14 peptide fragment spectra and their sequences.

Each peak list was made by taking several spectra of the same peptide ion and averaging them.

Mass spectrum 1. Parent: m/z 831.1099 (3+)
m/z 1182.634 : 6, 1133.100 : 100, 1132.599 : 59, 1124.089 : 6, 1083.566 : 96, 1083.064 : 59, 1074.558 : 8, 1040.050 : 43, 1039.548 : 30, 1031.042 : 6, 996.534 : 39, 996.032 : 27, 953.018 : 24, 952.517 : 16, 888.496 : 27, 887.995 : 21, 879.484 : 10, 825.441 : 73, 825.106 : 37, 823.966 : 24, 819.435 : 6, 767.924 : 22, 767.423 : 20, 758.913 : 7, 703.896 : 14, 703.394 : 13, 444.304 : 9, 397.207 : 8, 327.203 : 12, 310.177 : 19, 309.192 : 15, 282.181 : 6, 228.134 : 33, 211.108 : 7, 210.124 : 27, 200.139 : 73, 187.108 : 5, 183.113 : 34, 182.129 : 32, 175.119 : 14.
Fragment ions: y19²⁺+i 1133.100, y18²⁺+i 1083.566, prec-NH3³⁺ 825.441, a2 200.139, y18²⁺ 1083.064, y19²⁺ 1132.599, y17²⁺+i 1040.050, y16²⁺+i 996.534, prec-H2O³⁺ 825.106, b2 228.134, y17²⁺ 1039.548, y16²⁺ 996.032, b2-H2O 210.124, y14²⁺+i 888.496, y15²⁺+i 953.018, y13²⁺ 823.966, y12²⁺+i 767.924, y14²⁺ 887.995, y12²⁺ 767.423, b3-NH3 310.177, y15²⁺ 952.517, b3-H2O 309.192, y11²⁺+i 703.896, y1 175.119, y11²⁺ 703.394, b3 327.203, y14-NH3²⁺ 879.484, y3 444.304, y18-NH3²⁺ 1074.558, b4-NH3 397.207, y12-NH3²⁺ 758.913, b2-NH3 211.108, y19-NH3²⁺ 1124.089, y17-NH3²⁺ 1031.042, internal-VS 187.108
Candidate peptides:
* QVVSSSEQLQSYQVEIIELRR [very high]
Formula: C107H179N31O37 | Intensity explained: 92%

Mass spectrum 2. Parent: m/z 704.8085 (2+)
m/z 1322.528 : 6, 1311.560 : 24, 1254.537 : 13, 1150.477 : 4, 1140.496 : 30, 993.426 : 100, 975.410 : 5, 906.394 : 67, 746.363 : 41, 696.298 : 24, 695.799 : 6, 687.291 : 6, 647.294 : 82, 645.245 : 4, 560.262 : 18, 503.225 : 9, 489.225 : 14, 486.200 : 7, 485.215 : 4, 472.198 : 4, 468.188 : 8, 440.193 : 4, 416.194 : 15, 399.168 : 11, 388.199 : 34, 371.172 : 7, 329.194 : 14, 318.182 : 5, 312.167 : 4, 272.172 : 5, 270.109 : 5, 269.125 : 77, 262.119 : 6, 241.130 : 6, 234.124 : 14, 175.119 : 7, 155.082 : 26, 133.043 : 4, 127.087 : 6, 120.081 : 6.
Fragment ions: y9 993.426, y6 647.294, b3 269.125, y8 906.394, y7 746.363, a4 388.199, y10 1140.496, b2 155.082, prec-NH3²⁺ 696.298, y12 1311.560, y5 560.262, b4 416.194, y3 329.194, internal-NF-CO 234.124, y4 489.225, y11 1254.537, b4-NH3 399.168, b5 503.225, y1 175.119, b5-NH3 486.200, a2 127.087, imm F 120.081, internal-NF 262.119, prec-H2O²⁺ 695.799, a3 241.130, y2 272.172, y9-H2O 975.410, b5-H2O 485.215, y3-NH3 312.167, imm C(cam) 133.043, y4-NH3 472.198, b6-H2O 645.245
Candidate peptides:
* PGNFSC(cam)VSAC(cam)GPR [very high]
Formula: C57H89N19O19S2 | Intensity explained: 94%

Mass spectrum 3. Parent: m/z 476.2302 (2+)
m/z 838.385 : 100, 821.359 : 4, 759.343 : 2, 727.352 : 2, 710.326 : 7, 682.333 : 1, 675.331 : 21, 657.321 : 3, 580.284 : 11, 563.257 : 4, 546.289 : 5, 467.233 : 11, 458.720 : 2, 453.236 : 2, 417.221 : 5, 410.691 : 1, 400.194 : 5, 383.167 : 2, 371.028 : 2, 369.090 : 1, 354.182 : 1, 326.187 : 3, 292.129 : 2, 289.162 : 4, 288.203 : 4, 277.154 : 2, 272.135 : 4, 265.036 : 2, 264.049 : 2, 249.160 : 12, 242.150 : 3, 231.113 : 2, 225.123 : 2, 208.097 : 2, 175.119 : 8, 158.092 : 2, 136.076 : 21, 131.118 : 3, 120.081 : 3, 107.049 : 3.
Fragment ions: imm Y 136.076, a2 249.160, y1 175.119, y3-NH3 400.194, y3 417.221, y2-NH3 272.135, y2 289.162, b2 277.154, y1-NH3 158.092
Candidate peptides:
* IYEEQNR [very high]
Formula: C40H62N12O15 | Intensity explained: 23%

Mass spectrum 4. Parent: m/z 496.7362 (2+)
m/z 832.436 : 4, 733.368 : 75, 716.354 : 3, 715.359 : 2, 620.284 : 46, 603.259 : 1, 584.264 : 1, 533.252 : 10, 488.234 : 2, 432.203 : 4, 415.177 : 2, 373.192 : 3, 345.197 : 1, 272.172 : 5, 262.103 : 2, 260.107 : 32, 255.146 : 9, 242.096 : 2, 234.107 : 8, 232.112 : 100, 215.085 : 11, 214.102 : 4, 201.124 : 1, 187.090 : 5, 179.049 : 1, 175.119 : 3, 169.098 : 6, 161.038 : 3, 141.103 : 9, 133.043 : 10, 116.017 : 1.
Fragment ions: a2 232.112, y6 733.368, y5 620.284, b2 260.107, a1 133.043, y4 533.252, y2-NH3 255.146, y2 272.172, y7 832.436, y3 432.203, y1 175.119, b3 373.192, y3-NH3 415.177, b2-H2O 242.096, y6-H2O 715.359, internal-IS 201.124, a3 345.197, y5-NH3 603.259
Candidate peptides:
* C(cam)VISTC(cam)PR [very high]
Formula: C39H69N13O13S2 | Intensity explained: 85%

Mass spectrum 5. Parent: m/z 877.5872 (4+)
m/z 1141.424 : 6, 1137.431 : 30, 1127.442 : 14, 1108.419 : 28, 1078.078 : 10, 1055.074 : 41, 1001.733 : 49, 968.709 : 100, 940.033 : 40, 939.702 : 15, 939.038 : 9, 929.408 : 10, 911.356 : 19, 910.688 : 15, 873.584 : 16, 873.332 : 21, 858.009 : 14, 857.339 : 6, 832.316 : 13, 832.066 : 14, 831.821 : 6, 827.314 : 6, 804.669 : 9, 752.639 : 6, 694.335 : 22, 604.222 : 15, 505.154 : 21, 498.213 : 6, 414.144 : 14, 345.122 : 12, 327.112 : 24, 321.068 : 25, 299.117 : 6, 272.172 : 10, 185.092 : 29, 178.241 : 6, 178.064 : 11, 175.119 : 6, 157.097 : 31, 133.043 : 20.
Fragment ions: y22³⁺ 968.709, y23³⁺ 1001.733, y24³⁺ 1055.074, y21³⁺+i 940.033, a2 157.097, b2 185.092, y25³⁺ 1108.419, internal-C(cam)C(cam) 321.068, b3-H2O 327.112, b4 505.154, prec-NH3⁴⁺ 873.332, imm C(cam) 133.043, prec-NH3⁴⁺+i 873.584, b5 604.222, y20³⁺ 910.688, y21³⁺ 939.702, y17²⁺ 1127.442, b3 345.122, y2 272.172, y7-NH3 929.408, y19³⁺ 857.339, y1 175.119
Candidate peptides:
* PSC(cam)C(cam)VSSC(cam)C(cam)RPQC(cam)C(cam)QSVC(cam)C(cam)QPTC(cam)C(cam)RPR [high]
Formula: C129H215N49O46S10 | Intensity explained: 73%

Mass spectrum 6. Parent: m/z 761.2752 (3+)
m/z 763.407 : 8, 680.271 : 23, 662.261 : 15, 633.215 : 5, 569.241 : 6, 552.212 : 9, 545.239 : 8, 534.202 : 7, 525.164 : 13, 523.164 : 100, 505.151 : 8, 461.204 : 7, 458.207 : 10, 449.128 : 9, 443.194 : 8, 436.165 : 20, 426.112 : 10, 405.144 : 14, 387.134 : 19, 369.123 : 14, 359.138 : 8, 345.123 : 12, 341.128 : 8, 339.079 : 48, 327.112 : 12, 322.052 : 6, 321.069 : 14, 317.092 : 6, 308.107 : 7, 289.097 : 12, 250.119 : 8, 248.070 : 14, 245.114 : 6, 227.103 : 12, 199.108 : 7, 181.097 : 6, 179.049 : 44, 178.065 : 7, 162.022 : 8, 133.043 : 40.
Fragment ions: y4 523.164, y2 339.079, y1 179.049, imm C(cam) 133.043, b5 680.271, internal-C(cam)FQ 436.165, b3-H2O 387.134, b5-H2O 662.261, b3 405.144, y2-H2O 321.069, internal-SC(cam) 248.070, internal-PSC(cam) 345.123, internal-PSC(cam)-H2O 327.112, internal-C(cam)Q 289.097, b2-H2O 227.103, internal-PTC(cam)V 458.207, y3 426.112, b4 552.212, internal-C(cam)C(cam)Q 449.128, internal-PTC(cam)-H2O 341.128, internal-PTC(cam)VS 545.239, y4-H2O 505.151, internal-PTC(cam) 359.138, b4-H2O 534.202, internal-PT 199.108, internal-C(cam)F 308.107, internal-PT-H2O 181.097, b2 245.114, y5-H2O 633.215
Candidate peptides:
* (ac)-TTC(cam)FQPTC(cam)VSSC(cam)C(cam)QPSC(cam)C(cam) [high]
Formula: C87H136N26O34S6 | Intensity explained: 85%

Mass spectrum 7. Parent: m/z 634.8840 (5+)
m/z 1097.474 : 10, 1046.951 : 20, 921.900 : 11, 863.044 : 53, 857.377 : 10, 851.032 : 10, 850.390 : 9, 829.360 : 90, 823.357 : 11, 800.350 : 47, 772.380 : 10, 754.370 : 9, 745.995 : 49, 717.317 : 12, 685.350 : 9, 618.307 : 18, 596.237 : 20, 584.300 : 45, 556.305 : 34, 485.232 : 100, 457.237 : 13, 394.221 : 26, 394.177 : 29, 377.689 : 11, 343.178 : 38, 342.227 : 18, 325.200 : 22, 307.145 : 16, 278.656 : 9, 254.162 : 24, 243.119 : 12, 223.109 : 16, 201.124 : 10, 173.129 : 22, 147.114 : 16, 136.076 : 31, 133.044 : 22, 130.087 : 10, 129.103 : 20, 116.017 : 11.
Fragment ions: b4 485.232, y20³⁺ 829.360, y21³⁺ 863.044, y18³⁺ 745.995, y19³⁺ 800.350, b5 584.300, b6²⁺ 343.178, a5 556.305, imm Y 136.076, y3 394.177, b2 254.162, internal-VT-CO 173.129, b3 325.200, imm C(cam) 133.044, y1-H2O 129.103, y5 596.237, y1 147.114, y2 307.145, a4 457.237, b4²⁺ 243.119, b7-H2O²⁺ 377.689, b7 772.380, internal-VT 201.124, y1-NH3 130.087, b6 685.350, b7-H2O 754.370
Candidate peptides:
* RPAC(cam)VTSYSC(cam)RPVYFRPSC(cam)TESDSC(cam)K [high]
Formula: C131H204N40O44S4 | Intensity explained: 80%

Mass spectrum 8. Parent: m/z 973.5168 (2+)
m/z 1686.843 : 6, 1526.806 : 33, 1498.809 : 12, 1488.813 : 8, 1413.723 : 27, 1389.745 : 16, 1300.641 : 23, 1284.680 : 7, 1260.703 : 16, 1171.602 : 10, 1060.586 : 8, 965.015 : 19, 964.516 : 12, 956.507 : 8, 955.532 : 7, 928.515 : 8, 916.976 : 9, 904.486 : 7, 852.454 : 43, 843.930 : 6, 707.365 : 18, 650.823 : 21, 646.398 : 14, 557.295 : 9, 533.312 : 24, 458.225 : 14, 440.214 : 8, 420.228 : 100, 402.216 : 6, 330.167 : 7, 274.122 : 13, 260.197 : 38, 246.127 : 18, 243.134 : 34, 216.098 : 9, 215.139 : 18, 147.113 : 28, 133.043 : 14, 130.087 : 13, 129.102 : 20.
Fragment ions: y3 420.228, y14²⁺ 852.454, y2 260.197, b2 243.134, b13 1526.806, y1 147.113, b12 1413.723, y4 533.312, b11 1300.641, b11²⁺ 650.823, y1-H2O 129.102, prec-H2O²⁺+i 965.015, a2 215.139, b12²⁺ 707.365, internal-IC(cam)-CO 246.127, y10 1260.703, y11 1389.745, imm C(cam) 133.043, y5 646.398, b4 458.225, internal-IC(cam) 274.122, y1-NH3 130.087, prec-H2O²⁺ 964.516, a13 1498.809, b10 1171.602, internal-SQ 216.098, y15²⁺ 916.976, b5 557.295, b4-H2O 440.214, y12 1488.813, y8 1060.586, b3 330.167, y7 904.486, b14²⁺ 843.930, y3-H2O 402.216, b14 1686.843
Candidate peptides:
* LESQVESLREELIC(cam)LK [very high]
Formula: C83H144N22O29S | Intensity explained: 96%

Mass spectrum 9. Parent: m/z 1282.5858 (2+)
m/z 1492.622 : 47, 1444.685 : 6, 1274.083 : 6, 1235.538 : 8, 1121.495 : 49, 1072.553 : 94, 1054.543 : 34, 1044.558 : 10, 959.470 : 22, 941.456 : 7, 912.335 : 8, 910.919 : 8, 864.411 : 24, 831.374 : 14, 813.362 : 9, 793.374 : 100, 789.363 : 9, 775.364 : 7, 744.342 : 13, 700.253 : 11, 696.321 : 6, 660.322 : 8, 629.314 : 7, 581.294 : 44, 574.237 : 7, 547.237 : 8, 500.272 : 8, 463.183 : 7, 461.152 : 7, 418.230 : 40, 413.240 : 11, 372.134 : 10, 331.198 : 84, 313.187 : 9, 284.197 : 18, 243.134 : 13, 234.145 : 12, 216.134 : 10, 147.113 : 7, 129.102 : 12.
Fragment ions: y7 793.374, b10 1072.553, y3 331.198, y10 1121.495, y13 1492.622, y5 581.294, y4 418.230, b10-H2O 1054.543, y8 864.411, b9 959.470, b3 284.197, b8 831.374, internal-LE 243.134, b7 744.342, y2 234.145, y1-H2O 129.102, b4 413.240, internal-PC(cam)NPC(cam)A 700.253, a10 1044.558, y2-H2O 216.134, internal-PC(cam)N 372.134, y3-H2O 313.187, b8-H2O 813.362, y11 1235.538, y16²⁺ 910.919, b5 500.272, y7-H2O 775.364, internal-PDYS 463.183, y1 147.113, b9-H2O 941.456, internal-ESED 461.152, b6 629.314, y6 696.321, prec-NH3²⁺ 1274.083
Candidate peptides:
* GLLESEDSKLPC(cam)NPC(cam)APDYSPSK [very high]
Formula: C108H170N28O40S2 | Intensity explained: 94%

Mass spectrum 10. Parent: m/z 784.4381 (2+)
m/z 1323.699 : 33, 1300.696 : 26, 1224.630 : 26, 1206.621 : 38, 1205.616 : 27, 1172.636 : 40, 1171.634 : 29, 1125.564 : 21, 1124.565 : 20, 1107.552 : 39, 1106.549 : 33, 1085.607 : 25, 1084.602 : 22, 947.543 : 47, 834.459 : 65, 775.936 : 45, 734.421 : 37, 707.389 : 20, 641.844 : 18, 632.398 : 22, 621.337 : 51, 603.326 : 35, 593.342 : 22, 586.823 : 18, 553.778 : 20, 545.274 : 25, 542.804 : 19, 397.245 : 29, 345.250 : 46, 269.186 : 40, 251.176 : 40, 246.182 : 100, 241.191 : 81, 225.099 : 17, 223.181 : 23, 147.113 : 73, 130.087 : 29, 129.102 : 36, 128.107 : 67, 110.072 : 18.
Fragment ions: y2 246.182, a2 241.191, y1 147.113, a1 128.107, y8 834.459, b5 621.337, y9 947.543, y3 345.250, b2 269.186, y11+i 1172.636, b2-H2O 251.176, b10-H2O+i 1107.552, b11-H2O+i 1206.621, b6 734.421, y1-H2O 129.102, b5-H2O 603.326, b10-H2O 1106.549, b3 397.245, y1-NH3 130.087, y11 1171.634, b11-H2O 1205.616, y10+i 1085.607, y6 632.398, y10 1084.602, a5 593.342, b10+i 1125.564, b10-H2O²⁺ 553.778, b10 1124.565, y10²⁺ 542.804, imm H 110.072, internal-SH 225.099
Candidate peptides:
* (ac)-ILQSHISDTSVVVK [very high]
Formula: C69H118N18O23 | Intensity explained: 84%

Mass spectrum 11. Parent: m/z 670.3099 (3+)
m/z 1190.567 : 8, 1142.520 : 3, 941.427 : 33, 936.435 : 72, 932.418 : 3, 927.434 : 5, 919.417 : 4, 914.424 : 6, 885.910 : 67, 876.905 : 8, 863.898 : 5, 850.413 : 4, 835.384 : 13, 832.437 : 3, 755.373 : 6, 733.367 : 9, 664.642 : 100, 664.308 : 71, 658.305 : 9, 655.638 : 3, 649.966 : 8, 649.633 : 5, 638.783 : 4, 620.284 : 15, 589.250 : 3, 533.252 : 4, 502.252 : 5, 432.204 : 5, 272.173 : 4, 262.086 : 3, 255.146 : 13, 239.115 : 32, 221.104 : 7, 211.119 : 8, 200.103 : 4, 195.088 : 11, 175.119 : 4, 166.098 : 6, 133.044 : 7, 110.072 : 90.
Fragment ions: prec-NH3³⁺ 664.642, imm H 110.072, y15²⁺ 936.435, prec-H2O³⁺ 664.308, y14²⁺ 885.910, b2 239.115, y5 620.284, y2-NH3 255.146, y13²⁺ 835.384, y6 733.367, y10 1190.567, a2 211.119, y14-H2O²⁺ 876.905, imm C(cam) 133.044, b2-H2O 221.104, y12²⁺ 755.373, y15-H2O²⁺ 927.434, y3 432.204, y1 175.119, y4 533.252, y2 272.173, b10²⁺ 638.783, y7 832.437, b9²⁺ 589.250, internal-TC(cam) 262.086
Candidate peptides:
* HTTC(cam)YRPTC(cam)VISTC(cam)PR [very high]
Formula: C82H133N27O26S3 | Intensity explained: 84%

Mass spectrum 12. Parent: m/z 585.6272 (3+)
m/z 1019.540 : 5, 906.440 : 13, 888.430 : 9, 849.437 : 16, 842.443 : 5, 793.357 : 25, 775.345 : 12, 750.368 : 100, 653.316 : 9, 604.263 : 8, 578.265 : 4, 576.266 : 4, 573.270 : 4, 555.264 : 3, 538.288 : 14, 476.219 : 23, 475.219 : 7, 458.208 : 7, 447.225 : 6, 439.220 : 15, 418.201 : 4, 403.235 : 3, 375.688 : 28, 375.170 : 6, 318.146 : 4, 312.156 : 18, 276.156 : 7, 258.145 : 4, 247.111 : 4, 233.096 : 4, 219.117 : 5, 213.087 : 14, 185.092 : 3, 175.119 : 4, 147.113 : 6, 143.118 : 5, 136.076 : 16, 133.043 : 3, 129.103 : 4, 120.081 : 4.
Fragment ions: y6 750.368, y6²⁺ 375.688, b7 793.357, b4 476.219, internal-VPD 312.156, imm Y 136.076, y7 849.437, y3 439.220, y4 538.288, internal-PD 213.087, b8 906.440, b7-H2O 775.345, y5 653.316, b8-H2O 888.430, internal-PDVYE 604.263, internal-PDVY 475.219, b4-H2O 458.208, y2 276.156, b3 375.170, y1 147.113, a2 219.117, y9 1019.540, b8-CH4SO 842.443, y1-H2O 129.103, b2 247.111, internal-PYG 318.146, y2-H2O 258.145, b5 573.270, internal-PD-CO 185.092, b5-H2O 555.264
Candidate peptides:
* M(ox)VQTPYGIVPDVYEK [very high]
Formula: C80H123N17O25S | Intensity explained: 90%

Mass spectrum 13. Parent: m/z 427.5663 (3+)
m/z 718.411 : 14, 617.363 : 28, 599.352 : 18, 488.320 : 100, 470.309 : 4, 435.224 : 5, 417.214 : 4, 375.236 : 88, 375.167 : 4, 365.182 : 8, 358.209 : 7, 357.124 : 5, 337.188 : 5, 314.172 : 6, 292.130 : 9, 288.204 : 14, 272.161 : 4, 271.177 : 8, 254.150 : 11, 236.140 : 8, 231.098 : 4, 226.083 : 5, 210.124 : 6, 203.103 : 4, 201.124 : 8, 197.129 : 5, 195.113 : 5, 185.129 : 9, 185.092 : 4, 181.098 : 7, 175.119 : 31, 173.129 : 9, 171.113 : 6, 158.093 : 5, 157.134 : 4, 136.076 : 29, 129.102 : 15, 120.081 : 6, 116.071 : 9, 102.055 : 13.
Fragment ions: y4 488.320, y3 375.236, y1 175.119, imm Y 136.076, y5 617.363, y5-H2O 599.352, y6 718.411, y2 288.204, imm E 102.055, b2-H2O 254.150, a1 116.071, internal-YQ 292.130, internal-LS-CO 173.129, y2-NH3 271.177, internal-LS 201.124, y3-NH3 358.209, y1-NH3 158.093, y8³⁺ 337.188, b3 435.224, internal-TE 231.098, internal-TE-CO 203.103, y4-H2O 470.309, b3-H2O 417.214, b2 272.161
Candidate peptides:
* (ac)-TKYQTELSLR [very high]
Formula: C56H93N15O19 | Intensity explained: 81%

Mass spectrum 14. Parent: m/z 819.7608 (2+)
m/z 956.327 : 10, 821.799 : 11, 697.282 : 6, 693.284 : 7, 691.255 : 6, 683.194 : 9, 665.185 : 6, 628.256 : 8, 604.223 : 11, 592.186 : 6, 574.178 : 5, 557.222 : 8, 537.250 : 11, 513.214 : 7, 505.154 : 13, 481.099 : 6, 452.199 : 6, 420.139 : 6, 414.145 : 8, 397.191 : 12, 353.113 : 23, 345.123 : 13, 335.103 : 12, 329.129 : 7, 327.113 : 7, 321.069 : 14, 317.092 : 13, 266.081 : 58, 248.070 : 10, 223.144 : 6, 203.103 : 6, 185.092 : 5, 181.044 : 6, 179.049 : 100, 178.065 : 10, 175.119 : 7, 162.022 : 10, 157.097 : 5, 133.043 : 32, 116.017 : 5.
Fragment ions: y1 179.049, y2 266.081, imm C(cam) 133.043, y3 353.113, internal-C(cam)C(cam) 321.069, b3-H2O 345.123, b4-H2O 505.154, y3-H2O 335.103, internal-PSC(cam)C(cam)V 604.223, y8 956.327, y2-H2O 248.070, b5 683.194, internal-C(cam)C(cam)V 420.139, internal-PSC(cam)C(cam)VS 691.255, b2 203.103, b5-H2O 665.185, internal-C(cam)C(cam)C(cam) 481.099, b2-H2O 185.092
Candidate peptides:
* TTC(cam)C(cam)C(cam)PSC(cam)C(cam)VSSC(cam) [high]
Formula: C57H95N19O25S6 | Intensity explained: 66%

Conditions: Organism(s): Homo sapiens. Ion dissociation was performed by HCD.